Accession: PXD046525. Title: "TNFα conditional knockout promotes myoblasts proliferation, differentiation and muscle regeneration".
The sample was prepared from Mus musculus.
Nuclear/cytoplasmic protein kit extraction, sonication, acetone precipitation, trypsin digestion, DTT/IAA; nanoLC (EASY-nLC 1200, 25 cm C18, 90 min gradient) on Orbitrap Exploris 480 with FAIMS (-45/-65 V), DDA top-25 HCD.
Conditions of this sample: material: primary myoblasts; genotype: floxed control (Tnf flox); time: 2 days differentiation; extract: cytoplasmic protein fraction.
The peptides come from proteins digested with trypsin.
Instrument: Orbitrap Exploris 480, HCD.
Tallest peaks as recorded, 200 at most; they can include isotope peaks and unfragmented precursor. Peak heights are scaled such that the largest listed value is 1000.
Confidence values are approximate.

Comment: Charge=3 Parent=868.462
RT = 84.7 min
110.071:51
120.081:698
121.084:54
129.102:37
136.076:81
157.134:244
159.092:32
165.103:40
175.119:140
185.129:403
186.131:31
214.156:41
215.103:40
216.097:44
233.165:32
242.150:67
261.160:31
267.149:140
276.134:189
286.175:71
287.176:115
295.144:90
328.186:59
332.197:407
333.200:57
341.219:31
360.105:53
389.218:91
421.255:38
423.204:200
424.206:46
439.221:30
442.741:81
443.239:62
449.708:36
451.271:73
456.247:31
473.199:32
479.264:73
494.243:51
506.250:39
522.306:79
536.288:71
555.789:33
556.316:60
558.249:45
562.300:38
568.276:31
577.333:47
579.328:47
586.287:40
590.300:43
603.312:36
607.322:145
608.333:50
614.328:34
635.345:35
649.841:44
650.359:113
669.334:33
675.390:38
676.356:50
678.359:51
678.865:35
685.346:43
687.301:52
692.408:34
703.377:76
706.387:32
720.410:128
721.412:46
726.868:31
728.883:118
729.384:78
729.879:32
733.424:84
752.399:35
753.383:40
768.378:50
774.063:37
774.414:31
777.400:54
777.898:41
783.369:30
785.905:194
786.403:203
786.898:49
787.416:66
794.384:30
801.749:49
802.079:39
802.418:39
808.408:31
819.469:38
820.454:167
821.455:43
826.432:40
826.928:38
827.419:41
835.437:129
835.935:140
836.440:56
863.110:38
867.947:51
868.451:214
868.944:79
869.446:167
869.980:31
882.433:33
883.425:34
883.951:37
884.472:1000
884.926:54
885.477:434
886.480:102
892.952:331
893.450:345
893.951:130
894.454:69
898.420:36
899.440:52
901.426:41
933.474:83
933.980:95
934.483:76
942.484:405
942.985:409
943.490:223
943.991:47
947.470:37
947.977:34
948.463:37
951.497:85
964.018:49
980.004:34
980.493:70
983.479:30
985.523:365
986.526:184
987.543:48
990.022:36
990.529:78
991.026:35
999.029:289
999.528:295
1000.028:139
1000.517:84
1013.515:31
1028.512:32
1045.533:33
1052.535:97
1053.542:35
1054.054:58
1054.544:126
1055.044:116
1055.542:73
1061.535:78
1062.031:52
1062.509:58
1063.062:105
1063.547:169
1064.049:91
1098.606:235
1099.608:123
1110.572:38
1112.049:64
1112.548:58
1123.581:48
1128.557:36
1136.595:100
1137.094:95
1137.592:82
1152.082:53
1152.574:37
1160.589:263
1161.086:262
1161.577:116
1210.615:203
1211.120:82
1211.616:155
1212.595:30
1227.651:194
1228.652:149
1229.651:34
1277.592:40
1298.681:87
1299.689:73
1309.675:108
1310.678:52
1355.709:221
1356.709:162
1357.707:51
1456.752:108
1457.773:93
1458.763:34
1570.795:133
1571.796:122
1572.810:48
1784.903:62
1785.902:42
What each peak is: 175.119 y1 +R | 421.255 y3 +FV | 522.306 y4 +T | 650.359 y5 +Q | 787.416 y6 +H | 884.472 y7 +P | 442.741 y7++ | 985.523 y8 +T | 1098.606 y9 +L | 1227.651 y10 +E | 614.328 y10++ | 1298.681 y11 +A | 649.841 y11++ | 1355.709 y12 +G | 678.359 y12++ | 1456.752 y13 +T | 728.883 y13++ | 1570.795 y14 +N | 785.905 y14++ | 835.437 y15++ +V | 1784.903 y16 +D | 892.952 y16++ | 942.484 y17++ +V | 999.029 y18++ +L | 1063.062 y19++ +Q | 1136.595 y20++ +F | 185.129 b2 +AL | 332.197 b3 +F | 479.264 b4 +F | 607.322 b5 +Q | 720.410 b6 +L | 819.469 b7 +V | 1210.615 y10-NH3 | 777.400 y14-NH3++ | 826.432 y15-H2O++ | 883.951 y16-H2O++ | 933.474 y17-H2O++ | 990.022 y18-H2O++ | 990.529 y18-NH3++ | 1054.054 y19-H2O++ | 1054.544 y19-NH3++ | 590.300 b5-NH3 | 703.377 b6-NH3 | 157.134 a2 | 451.271 a4 | 579.328 a5 | 214.156 internal QL-CO | 215.103 internal VD | 216.097 internal NT | 233.165 internal LF-CO | 242.150 internal QL | 261.160 internal LF | 267.149 internal FF-CO | 276.134 internal FQ | 295.144 internal FF | 328.186 internal LVD | 341.219 internal QLV | 389.218 internal FQL | 423.204 internal FFQ | 456.247 internal QLVD | 536.288 internal LFFQ | 110.071 imm(H) | 120.081 imm(F) | 121.084 imm(F) 13C | 186.131 b2 13C | 333.200 b3 13C | 424.206 internal FFQ 13C | 443.239 y7++ 13C | 678.865 y12++ 13C | 721.412 b6 13C | 729.384 y13++ 13C | 777.898 y14-NH3++ 13C | 786.403 y14++ 13C | 826.928 y15-H2O++ 13C | 835.935 y15++ 13C | 836.440 y15++ 13C2 | 885.477 y7 13C | 886.480 y7 13C2 | 893.450 y16++ 13C | 893.951 y16++ 13C2 | 894.454 y16++ 13C3 | 933.980 y17-H2O++ 13C | 934.483 y17-H2O++ 13C2 | 942.985 y17++ 13C | 943.490 y17++ 13C2 | 943.991 y17++ 13C3 | 986.526 y8 13C | 991.026 y18-NH3++ 13C | 999.528 y18++ 13C | 1000.028 y18++ 13C2 | 1055.044 y19-NH3++ 13C | 1055.542 y19-NH3++ 13C2 | 1099.608 y9 13C | 1137.094 y20++ 13C | 1137.592 y20++ 13C2 | 1211.616 y10-NH3 13C | 1228.652 y10 13C | 1229.651 y10 13C2 | 1299.689 y11 13C | 1356.709 y12 13C | 1357.707 y12 13C2 | 1571.796 y14 13C | 1572.810 y14 13C2 | 1785.902 y16 13C
Interpretation: ALFFQLVDVNTGAELTPHQTFVR, almost certain, 99%
Molecular formula: C120H183N31O34; Explained intensity: 71%; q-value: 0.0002; Source protein: Dolichyl-diphosphooligosaccharide--protein glycosyltransferase subunit 2 (Rpn2, Q9DBG6); Specificity: one end was not made by the enzyme